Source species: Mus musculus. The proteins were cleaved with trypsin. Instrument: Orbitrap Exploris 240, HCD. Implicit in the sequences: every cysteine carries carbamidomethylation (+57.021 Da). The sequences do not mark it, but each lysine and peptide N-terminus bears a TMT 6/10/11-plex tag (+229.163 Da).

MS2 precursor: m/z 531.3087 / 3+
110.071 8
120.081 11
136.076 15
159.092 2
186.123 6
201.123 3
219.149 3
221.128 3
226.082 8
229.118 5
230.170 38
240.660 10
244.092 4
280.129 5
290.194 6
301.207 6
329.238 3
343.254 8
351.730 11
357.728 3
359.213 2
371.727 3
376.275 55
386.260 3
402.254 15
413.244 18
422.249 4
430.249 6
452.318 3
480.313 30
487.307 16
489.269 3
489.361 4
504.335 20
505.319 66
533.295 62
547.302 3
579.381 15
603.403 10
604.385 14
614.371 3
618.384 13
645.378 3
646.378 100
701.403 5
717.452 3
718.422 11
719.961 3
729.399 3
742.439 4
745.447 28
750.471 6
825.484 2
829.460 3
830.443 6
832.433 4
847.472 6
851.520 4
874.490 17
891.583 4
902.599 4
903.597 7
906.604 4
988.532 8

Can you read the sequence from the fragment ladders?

The precursor at m/z 531.3087 with charge 3+ has a neutral mass of 1590.904 Da.

Reading the y ions from the C-terminus, with water plus a proton (19.018) as the start:
y1 376.275: +357.257 = K(+229.16)
y2 505.319: +129.044 = E
y3 604.385: +99.066 = V
y4 718.422: +114.037 = N
y5 847.472: +129.050 = E
From the last y ion up to MH+: 744.44 = a gap (residues unknown)

In the b series, reading runs from the N-terminus and begins at a proton (1.007):
b1 301.207: +300.200 = A with the terminal +229.16
b2 402.254: +101.047 = T
b3 533.295: +131.041 = M
b4 646.378: +113.083 = L/I
b5 745.447: +99.069 = V
b6 874.490: +129.043 = E
b7 988.532: +114.042 = N
Delta (MH+ - H2O - last b): 585.37 = a gap (residues unknown)

Matched to ATMLVENVEK, 1590.906 Da calc. Telling L from I takes more than these masses.

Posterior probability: 99%
Peak labels: 376.275 -> y1; 505.319 -> y2; 604.385 -> y3; 718.422 -> y4; 847.472 -> y5; 301.207 -> b1; 402.254 -> b2; 533.295 -> b3; 646.378 -> b4; 745.447 -> b5; 874.490 -> b6; 988.532 -> b7; 487.307 -> y2-H2O; 701.403 -> y4-NH3; 829.460 -> y5-H2O; 830.443 -> y5-NH3; 618.384 -> a4; 717.452 -> a5; 201.123 -> int. VE-CO; 226.082 -> int. EN-H2O; 229.118 -> int. VE; 244.092 -> int. EN; 230.170 -> cleaved tag